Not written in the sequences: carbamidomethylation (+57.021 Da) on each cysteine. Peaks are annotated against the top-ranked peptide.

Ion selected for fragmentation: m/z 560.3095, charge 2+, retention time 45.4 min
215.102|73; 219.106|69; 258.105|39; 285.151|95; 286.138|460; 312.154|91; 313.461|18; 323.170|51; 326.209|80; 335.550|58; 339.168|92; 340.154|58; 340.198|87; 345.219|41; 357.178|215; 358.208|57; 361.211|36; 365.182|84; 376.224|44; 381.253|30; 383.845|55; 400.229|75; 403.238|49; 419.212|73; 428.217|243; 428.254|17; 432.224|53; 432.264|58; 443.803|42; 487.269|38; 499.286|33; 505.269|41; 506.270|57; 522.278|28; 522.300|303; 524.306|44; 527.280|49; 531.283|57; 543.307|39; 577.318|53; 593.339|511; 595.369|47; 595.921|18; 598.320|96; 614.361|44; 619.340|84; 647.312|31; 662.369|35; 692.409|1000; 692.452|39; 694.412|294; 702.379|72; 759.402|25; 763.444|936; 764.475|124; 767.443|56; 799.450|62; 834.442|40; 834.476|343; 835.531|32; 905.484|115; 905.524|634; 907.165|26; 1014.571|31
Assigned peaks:
522.300  y4
593.339  y5 +A
692.409  y6 +V
763.444  y7 +A
834.476  y8 +A
905.524  y9 +A
215.102  b2 +DV
286.138  b3 +A
357.178  b4 +A
428.217  b5 +A
527.280  b6 +V
598.320  b7 +A
358.208  y3-NH3
505.269  y4-NH3
339.168  b4-H2O
499.286  a6
Sequences that fit:
#1 DVAAAVAFLSR (0.99)
Mass error: -3.5 ppm; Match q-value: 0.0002; From protein: S-layer protein (rsaA, P35828); Residues: 155-165; Organism: Caulobacter vibrioides

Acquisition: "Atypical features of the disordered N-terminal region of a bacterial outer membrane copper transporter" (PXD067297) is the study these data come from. Species sampled: Caulobacter vibrioides NA1000. Sample conditions: strain: NA1000; medium: PYE. Digested with trypsin. The spectra were recorded on timsTOF Pro.